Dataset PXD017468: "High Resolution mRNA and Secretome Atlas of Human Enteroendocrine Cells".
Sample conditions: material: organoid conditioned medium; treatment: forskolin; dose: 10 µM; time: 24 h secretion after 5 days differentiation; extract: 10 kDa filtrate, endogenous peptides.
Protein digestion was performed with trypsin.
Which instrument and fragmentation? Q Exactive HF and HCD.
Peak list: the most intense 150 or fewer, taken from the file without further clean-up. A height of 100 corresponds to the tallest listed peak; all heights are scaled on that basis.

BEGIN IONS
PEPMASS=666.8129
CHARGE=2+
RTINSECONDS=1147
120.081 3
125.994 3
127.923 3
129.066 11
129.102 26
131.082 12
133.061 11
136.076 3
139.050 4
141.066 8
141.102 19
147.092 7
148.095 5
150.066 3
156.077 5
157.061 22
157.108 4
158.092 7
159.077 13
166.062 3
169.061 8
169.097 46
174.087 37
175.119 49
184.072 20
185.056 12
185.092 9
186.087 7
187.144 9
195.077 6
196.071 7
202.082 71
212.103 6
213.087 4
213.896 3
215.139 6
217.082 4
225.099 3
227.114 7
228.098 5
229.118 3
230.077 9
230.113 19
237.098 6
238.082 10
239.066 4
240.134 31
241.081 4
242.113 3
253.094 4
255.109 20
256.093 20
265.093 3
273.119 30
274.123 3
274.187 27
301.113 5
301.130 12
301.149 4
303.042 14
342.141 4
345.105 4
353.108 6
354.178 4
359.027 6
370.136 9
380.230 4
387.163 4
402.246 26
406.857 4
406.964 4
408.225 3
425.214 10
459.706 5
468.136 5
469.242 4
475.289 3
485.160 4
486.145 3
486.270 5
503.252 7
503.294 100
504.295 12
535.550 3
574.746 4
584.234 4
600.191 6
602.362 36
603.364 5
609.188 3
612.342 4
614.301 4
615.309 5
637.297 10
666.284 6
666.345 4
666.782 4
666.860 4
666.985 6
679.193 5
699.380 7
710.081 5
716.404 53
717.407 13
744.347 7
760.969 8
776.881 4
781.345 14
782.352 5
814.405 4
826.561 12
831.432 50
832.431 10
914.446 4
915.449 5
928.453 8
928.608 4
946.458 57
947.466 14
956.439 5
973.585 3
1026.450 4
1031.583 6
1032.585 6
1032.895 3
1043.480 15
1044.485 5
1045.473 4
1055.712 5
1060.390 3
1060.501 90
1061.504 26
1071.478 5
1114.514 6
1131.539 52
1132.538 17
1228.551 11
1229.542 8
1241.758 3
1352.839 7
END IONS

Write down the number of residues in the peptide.
Peptide length = 12 residues.

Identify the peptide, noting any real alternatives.
- NSANDDNVTQVR - 0.99

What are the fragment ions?
131.082: int SA-CO | 141.066: int SA-H2O | 157.108: y1-H2O+ | 158.092: y1-NH3+ | 159.077: int SA | 174.087: a2+ | 175.119: y1+ | 184.072: b2-H2O+ | 185.056: b2-NH3+ | 186.087: int AN | 202.082: b2+ | 212.103: int TQ-H2O | 230.077: int ND | 230.113: int TQ | 255.109: b3-H2O+ | 256.093: b3-NH3+ | 273.119: b3+ | 274.123: b3+ iso1 | 274.187: y2+ | 301.113: int AND | 345.105: int NDD | 370.136: b4-NH3+ | 387.163: b4+ | 402.246: y3+ | 485.160: b5-NH3+ | 486.270: y4-NH3+ | 503.294: y4+ | 504.295: y4+ iso1 | 600.191: b6-NH3+ | 602.362: y5+ | 603.364: y5+ iso1 | 699.380: y6-NH3+ | 716.404: y6+ | 717.407: y6+ iso1 | 814.405: y7-NH3+ | 831.432: y7+ | 832.431: y7+ iso1 | 928.453: y8-H2O+ | 946.458: y8+ | 947.466: y8+ iso1 | 1043.480: y9-NH3+ | 1044.485: y9-NH3+ iso1 | 1060.501: y9+ | 1061.504: y9+ iso1 | 1114.514: y10-NH3+ | 1131.539: y10+ | 1132.538: y10+ iso1

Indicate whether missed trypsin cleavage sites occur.
No missed sites.

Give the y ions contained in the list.
y1, y2, y3, y4, y5, y6, y7, y8, y9 and y10.

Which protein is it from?
Catalase (CAT, P00432, Bos taurus), residues 433 to 444.